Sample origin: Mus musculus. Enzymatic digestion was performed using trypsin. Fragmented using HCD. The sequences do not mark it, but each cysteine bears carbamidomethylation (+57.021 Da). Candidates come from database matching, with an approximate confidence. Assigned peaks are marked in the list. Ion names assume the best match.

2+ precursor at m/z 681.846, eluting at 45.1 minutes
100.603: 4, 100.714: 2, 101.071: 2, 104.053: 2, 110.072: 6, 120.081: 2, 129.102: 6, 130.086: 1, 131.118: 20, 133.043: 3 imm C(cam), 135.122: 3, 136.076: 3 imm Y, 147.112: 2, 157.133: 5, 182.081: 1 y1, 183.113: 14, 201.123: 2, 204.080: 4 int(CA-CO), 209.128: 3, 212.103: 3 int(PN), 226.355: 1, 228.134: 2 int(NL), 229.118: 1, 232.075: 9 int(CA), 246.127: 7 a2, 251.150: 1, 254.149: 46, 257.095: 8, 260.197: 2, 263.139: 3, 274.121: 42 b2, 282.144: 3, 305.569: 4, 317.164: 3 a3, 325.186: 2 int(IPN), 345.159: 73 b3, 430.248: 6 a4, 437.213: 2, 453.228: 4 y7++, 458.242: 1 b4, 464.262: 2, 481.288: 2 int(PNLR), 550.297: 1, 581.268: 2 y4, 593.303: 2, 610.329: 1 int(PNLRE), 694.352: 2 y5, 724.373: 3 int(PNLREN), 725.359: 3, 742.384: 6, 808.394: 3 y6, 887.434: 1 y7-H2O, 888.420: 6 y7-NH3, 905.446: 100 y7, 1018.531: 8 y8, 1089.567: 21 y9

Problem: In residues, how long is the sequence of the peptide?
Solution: The peptide has 11 residues.

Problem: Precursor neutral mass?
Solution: Computed: 1361.677 Da. Method: (m/z − 1.00728) × 2.

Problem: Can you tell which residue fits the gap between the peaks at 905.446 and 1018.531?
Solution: The distance between the peaks is 113.085, which fits the residue mass of leucine or isoleucine (L/I), 113.084.

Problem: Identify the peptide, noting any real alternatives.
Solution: LCAIPNLRENY
Confidence: confident, 99%

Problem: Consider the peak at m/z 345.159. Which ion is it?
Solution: It is b3 at m/z 345.159: the first 3 residues (LCA), charge 1+.